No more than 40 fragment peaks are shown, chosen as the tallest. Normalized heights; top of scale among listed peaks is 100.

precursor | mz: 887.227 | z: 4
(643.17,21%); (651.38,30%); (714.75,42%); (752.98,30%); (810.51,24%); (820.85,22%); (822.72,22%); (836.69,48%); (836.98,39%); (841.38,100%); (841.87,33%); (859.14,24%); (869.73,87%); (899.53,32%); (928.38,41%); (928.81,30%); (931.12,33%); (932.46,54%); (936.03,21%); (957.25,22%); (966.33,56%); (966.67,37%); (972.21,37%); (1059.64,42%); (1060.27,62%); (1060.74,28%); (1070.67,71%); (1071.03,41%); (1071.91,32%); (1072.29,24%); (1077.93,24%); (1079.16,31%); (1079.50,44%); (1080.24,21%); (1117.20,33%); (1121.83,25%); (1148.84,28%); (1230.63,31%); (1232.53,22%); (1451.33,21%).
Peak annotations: 899.53 [y7] | 936.03 [y16^2+] | 1070.67 [y19^2+ +PTA] | 820.85 [y22^3+ +GFD] | 928.38 [y24^3+ +YC(cam)] | 651.38 [b7] | 1230.63 [y22^2+ or y10-H2O]
Peptide call: LAQGPIALYC(cam)GFDPTADSLHLGHLVPLLC(cam)LKR
Certainty: 60%
Measured neutral mass: 3544.879 Da

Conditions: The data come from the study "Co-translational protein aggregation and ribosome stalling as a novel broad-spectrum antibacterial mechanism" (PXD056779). The material is from Escherichia coli. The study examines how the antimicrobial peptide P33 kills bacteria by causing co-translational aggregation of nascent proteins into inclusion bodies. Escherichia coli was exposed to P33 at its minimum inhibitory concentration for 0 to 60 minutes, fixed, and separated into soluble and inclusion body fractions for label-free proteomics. Conditions of this sample: material: cells. Protease for the digest: trypsin. MS/MS acquired on LTQ Orbitrap Elite. MS2 resolution: low (0.5 m/z tolerance).